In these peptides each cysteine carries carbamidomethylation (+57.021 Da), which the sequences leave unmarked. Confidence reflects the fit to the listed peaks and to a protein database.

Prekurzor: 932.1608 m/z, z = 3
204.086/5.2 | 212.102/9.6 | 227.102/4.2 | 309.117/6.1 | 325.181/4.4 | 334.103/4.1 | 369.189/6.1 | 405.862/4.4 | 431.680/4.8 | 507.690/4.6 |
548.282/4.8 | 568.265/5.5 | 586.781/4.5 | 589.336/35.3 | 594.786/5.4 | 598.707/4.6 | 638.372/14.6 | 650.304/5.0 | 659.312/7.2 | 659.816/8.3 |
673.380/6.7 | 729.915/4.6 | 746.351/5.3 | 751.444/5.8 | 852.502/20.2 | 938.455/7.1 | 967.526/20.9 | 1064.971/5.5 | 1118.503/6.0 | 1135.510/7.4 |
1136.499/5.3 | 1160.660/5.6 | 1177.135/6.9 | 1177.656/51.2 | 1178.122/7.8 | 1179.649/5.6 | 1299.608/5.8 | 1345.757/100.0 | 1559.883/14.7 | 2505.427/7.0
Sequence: EPAIHSEGQWVTLPAPLDTINVHLR selected as M+1
Est. probability: 90%
Close rivals: none found
Molecular formula: C126H197N35O37; Backbone bonds with an ion: 11 of 24; From protein: Lysosomal alpha-glucosidase (GAA, P10253); Protein positions: 795-819; Measured neutral mass: 2793.461 Da (M+1 peak)
Peak identities: y12 at 1345.76, y10 at 1177.66, y10 2+ at 589.34, y8 at 967.53, y7 at 852.50, y14 at 1559.88, y5 at 638.37, b12-H2O 2+ 13C at 659.82, b10 at 1135.51, b12-H2O 2+ at 659.31, y12 2+ at 673.38, b10-NH3 at 1118.50, y6 at 751.44, b10 2+ at 568.27, b7-H2O at 746.35, b5 at 548.28, y13 2+ at 729.92, b2 at 227.10

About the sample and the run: Source organism: Homo sapiens. Recorded for this sample: material: urine; method: MStern blot, Q Exactive, 75 min gradient, DDA. Enzyme used for proteolysis: trypsin. For these spectra the fragmentation method was HCD.